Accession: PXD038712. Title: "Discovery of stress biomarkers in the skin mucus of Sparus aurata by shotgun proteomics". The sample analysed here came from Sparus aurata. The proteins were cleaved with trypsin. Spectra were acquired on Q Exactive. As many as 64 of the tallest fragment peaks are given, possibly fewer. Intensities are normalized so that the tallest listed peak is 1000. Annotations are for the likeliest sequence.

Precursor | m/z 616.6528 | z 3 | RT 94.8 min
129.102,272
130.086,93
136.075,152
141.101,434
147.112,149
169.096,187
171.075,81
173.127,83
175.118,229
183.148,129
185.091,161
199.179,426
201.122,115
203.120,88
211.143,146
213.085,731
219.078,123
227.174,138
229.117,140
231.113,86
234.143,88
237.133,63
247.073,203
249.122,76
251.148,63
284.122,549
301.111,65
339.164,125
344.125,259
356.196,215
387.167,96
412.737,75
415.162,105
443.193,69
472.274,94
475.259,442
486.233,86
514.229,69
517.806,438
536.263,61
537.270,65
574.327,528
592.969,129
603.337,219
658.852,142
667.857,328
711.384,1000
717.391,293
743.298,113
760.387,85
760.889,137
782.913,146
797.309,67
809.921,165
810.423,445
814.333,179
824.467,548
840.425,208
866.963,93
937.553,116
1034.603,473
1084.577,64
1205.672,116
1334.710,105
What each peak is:
  175.118 y_1 +R
  475.259 y_4 +SNV
  574.327 y_5 +V
  711.384 y_6 +H
  356.196 y_6^2
  824.467 y_7 +L
  412.737 y_7^2
  937.553 y_8 +L
  1034.603 y_9 +P
  517.806 y_9^2
  1205.672 y_11 +GN
  603.337 y_11^2
  1334.710 y_12 +E
  667.857 y_12^2
  717.391 y_13^2 +V
  782.913 y_14^2 +M
  840.425 y_15^2 +D
  592.969 y_16^3 +P
  169.096 b_2 +AP
  284.122 b_3 +D
  415.162 b_4 +M
  514.229 b_5 +V
  814.333 b_8 +EGN
  658.852 y_12-18^2
  797.309 b_8-17
  141.101 a_2
  387.167 a_4
  486.233 a_5
  183.148 internal PL-28
  185.091 internal PD-28
  199.179 internal LL-28
  201.122 internal VE-28
  203.120 internal MV-28
  211.143 internal PL
  213.085 internal PD
  219.078 internal DM-28
  227.174 internal LL
  229.117 internal VE
  231.113 internal MV
  237.133 internal HV
  247.073 internal DM
  251.148 internal LH
  301.111 internal EGN
  344.125 internal PDM
  443.193 internal PDMV
Rank 1: APDMVEGNPLLHVSNVR [firm]
PTMs: none; Calculated mass: 1846.9360 Da; Precursor mass error: +0.3 ppm; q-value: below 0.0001; From protein: Acyl-CoA thioesterase 9, tandem duplicate 1 (ACOT9, A0A671XFC5); Location: 31-47; Taxon: Sparus aurata; Observed mass: 1846.937 Da